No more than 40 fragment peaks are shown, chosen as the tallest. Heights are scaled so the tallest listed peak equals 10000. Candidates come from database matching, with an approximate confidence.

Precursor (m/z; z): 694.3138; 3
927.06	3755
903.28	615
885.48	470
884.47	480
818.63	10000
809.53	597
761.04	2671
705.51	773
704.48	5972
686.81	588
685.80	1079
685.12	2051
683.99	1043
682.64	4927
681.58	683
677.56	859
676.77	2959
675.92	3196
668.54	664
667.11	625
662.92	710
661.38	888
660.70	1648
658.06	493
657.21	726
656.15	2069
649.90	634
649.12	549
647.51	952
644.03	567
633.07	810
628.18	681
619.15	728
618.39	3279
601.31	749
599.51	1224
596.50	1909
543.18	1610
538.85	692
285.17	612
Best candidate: EVGC(cam)DLSEN(deam)TIVDEKDEK - 80%
Neutral mass: 2079.920 Da
Matched peaks: [(538.85, "y9++"), (596.50, "y10++ +N(deam)"), (660.70, "y11++ +E"), (704.48, "y12++ +S"), (761.04, "y13++ +L"), (818.63, "y14++ +D"), (599.51, "y15+++ +C(cam)"), (927.06, "y16++ +G"), (618.39, "y16+++"), (543.18, "b5-H2O"), (656.15, "b6-H2O"), (601.31, "b11-H2O++"), (657.21, "b6-H2O isotope")]

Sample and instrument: In terms of species, the sample is from Eubacterium limosum. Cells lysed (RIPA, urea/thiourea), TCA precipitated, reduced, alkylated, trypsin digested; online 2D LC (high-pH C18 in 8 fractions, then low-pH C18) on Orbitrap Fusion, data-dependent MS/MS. The sample: strain: ATCC 8486; genome: CP019962.1; material: cells; treatment: gamma-butyrobetaine as growth substrate; dose: 50 mM; medium: defined anaerobic low salt medium. The peptides come from proteins digested with trypsin. Instrument of acquisition: Orbitrap Fusion. Expect fragment mass errors of up to 0.5 m/z.